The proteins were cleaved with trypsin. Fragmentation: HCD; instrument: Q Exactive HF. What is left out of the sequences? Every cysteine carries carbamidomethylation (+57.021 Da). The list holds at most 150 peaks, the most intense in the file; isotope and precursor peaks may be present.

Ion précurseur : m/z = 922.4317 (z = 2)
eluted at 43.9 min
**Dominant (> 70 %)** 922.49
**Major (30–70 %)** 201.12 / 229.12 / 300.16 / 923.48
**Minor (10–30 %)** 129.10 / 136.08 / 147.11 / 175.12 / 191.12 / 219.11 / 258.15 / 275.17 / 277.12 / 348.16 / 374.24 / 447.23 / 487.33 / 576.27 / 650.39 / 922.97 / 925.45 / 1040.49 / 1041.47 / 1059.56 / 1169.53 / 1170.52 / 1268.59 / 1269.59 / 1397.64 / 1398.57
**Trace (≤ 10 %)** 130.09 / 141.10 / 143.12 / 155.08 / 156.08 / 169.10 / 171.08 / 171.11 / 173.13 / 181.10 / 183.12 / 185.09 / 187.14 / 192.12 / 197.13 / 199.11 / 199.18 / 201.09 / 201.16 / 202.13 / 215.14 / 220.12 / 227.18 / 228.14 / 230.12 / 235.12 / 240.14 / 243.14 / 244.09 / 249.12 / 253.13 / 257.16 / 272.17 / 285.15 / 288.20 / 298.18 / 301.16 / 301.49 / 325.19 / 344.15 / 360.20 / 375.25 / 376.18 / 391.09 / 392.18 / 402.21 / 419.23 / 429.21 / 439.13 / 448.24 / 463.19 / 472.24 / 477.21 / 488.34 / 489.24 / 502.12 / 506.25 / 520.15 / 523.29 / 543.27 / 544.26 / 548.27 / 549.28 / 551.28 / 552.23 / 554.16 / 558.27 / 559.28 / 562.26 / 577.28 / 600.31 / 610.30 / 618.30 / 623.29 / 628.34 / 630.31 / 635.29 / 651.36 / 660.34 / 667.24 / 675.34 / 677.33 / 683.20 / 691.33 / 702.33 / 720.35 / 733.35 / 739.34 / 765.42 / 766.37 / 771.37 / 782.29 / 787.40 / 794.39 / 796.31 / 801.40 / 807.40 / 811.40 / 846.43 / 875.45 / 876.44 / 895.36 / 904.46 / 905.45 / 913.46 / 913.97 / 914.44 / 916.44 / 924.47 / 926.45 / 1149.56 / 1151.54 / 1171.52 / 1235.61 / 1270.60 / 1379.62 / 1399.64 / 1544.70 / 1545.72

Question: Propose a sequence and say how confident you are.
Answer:
* DIAFEVEDCDYIVQK (confidence 99%)

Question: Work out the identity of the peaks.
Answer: y1-H2O at 129.10; y1-NH3 at 130.09; Imm-Y at 136.08; y1 at 147.11; int. AF-CO at 191.12; int. AF-CO iso1 at 192.12; a2 at 201.12; a2 iso1 at 202.13; int. AF at 219.11; int. AF iso1 at 220.12; int. VQ at 228.14; b2 at 229.12; b2 iso1 at 230.12; y2-H2O at 257.16; y2-NH3 at 258.15; y2 at 275.17; int. FE at 277.12; b3 at 300.16; b3 iso1 at 301.16; int. AFE at 348.16; y3 at 374.24; y3 iso1 at 375.25; int. DCD at 391.09; a4 at 419.23; b4-H2O at 429.21; int. CDY at 439.13; b4 at 447.23; y4 at 487.33; y4 iso1 at 488.34; a5 at 548.27; a5 iso1 at 549.28; int. DCDY at 554.16; b5 at 576.27; y5 at 650.39; b6 at 675.34; y6 at 765.42; y7 at 925.45; y7 iso1 at 926.45; y8 at 1040.49; y9 at 1169.53; y10 at 1268.59; y10 iso1 at 1269.59; y10 iso2 at 1270.60; y11-H2O at 1379.62; y11 at 1397.64; y12 at 1544.70

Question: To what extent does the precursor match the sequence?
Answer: From the calculated m/z, 922.4246, an error of +7.7 ppm follows.

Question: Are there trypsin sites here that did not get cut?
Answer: The peptide contains none.